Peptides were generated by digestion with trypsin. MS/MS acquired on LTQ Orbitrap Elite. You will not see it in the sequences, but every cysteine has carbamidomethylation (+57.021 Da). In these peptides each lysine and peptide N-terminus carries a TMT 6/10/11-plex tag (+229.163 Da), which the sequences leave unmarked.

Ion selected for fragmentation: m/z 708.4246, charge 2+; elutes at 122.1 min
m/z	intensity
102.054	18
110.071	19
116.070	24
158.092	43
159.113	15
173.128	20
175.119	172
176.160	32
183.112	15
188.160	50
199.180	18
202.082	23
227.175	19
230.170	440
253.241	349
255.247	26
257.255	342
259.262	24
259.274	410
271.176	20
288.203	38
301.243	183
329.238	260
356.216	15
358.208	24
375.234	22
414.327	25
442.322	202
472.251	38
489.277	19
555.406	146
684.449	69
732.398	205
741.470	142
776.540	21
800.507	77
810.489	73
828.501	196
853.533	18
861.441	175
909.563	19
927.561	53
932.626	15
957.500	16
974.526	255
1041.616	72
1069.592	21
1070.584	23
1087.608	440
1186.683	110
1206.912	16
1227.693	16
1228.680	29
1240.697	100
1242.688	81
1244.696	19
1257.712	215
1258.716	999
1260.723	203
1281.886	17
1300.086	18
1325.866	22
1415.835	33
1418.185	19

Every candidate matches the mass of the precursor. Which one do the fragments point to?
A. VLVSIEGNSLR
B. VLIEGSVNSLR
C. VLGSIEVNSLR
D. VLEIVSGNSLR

Choice B (VLIEGSVNSLR).

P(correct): 0.99
Peak identities: y1 = 175.119, y2 = 288.203, y3 = 375.234, y4 = 489.277, y7 = 732.398, y8 = 861.441, y9 = 974.526, y10 = 1087.608, b1 = 329.238, b2 = 442.322, b3 = 555.406, b4 = 684.449, b5 = 741.470, b6 = 828.501, b8 = 1041.616, y1-NH3 = 158.092, y2-NH3 = 271.176, y3-NH3 = 358.208, y4-NH3 = 472.251, y9-NH3 = 957.500, y10-H2O = 1069.592, y10-NH3 = 1070.584, b6-H2O = 810.489, b7-H2O = 909.563, a1 = 301.243, a2 = 414.327, a6 = 800.507, precursor = 1415.835, int. LI-CO = 199.180, int. NS = 202.082, int. LI = 227.175, int. LIE = 356.216, E immonium = 102.054, whole tag = 230.170